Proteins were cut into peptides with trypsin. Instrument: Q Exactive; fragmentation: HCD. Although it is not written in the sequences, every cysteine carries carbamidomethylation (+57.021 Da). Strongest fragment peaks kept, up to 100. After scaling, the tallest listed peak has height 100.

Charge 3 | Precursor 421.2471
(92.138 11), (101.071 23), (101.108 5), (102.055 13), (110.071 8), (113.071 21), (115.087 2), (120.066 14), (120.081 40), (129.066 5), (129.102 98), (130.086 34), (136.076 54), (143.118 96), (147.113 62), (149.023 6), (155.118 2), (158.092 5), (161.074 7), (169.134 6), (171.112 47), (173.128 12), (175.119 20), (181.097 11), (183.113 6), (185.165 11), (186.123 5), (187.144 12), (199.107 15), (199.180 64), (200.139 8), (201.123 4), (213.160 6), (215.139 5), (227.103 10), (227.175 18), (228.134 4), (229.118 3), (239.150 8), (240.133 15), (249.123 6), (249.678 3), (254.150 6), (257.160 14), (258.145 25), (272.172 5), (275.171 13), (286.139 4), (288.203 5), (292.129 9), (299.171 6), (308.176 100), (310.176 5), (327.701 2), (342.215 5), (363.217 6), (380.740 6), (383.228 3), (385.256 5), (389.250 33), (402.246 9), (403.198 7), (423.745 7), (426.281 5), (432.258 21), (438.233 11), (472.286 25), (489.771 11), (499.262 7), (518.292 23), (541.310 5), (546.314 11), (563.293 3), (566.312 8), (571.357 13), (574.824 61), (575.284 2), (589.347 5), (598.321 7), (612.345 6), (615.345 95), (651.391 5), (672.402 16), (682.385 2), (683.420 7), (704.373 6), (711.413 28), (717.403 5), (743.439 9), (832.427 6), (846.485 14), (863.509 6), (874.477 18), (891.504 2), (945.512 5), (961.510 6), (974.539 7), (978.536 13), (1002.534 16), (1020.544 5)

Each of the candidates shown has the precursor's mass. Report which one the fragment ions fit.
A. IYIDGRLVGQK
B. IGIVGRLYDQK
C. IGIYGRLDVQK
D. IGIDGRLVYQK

D, sequence IGIDGRLVYQK. b and y ion matches: 3 for A, 7 for B, 7 for C and 12 for D.

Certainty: almost certain
Fragment matches:
ion	m/z
y1-H2O	129.102
a2	143.118
y1	147.113
y10^2	574.824
immonium Y	136.076
b2	171.112
y1-NH3	130.086
y2-NH3	258.145
immonium Q	101.071
y7^2	432.258
y2-H2O	257.160
y7-NH3	846.485
y8	978.536
y2	275.171
y3	438.233
y8^2	489.771
y9^2	546.314
y10-NH3^2	566.312
y7-NH3^2	423.745
b6	612.345
y8-NH3	961.510
y7	863.509
b7^2	363.217
internal GRLV	426.281
immonium K	101.108
internal GID	286.139